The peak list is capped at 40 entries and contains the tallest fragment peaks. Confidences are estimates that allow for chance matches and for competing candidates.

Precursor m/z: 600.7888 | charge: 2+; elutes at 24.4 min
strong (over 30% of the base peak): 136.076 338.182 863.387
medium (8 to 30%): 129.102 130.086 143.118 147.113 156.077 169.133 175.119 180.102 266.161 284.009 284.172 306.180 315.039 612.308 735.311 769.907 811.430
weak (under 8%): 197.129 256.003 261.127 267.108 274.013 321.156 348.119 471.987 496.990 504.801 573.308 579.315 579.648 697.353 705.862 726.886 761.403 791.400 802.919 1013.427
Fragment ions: 175.12 -> y_1; 338.18 -> y_2; 863.39 -> b_6; 321.16 -> y_2-NH3; 1013.43 -> y_7-NH3; 143.12 -> a_1; 306.18 -> a_2; 136.08 -> imm. Y
Best candidate: [Carbamidomethyl]-LYEREDYR (prob. 30%)
Measured neutral mass: 1199.563 Da

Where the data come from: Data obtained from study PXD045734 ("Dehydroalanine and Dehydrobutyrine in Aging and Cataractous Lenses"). Sample from Homo sapiens. Experimental condition: material: lens fiber cells; extract: urea-insoluble fraction; lens region: inner nucleus. Enzyme used for proteolysis: trypsin. Setup: Q Exactive, HCD.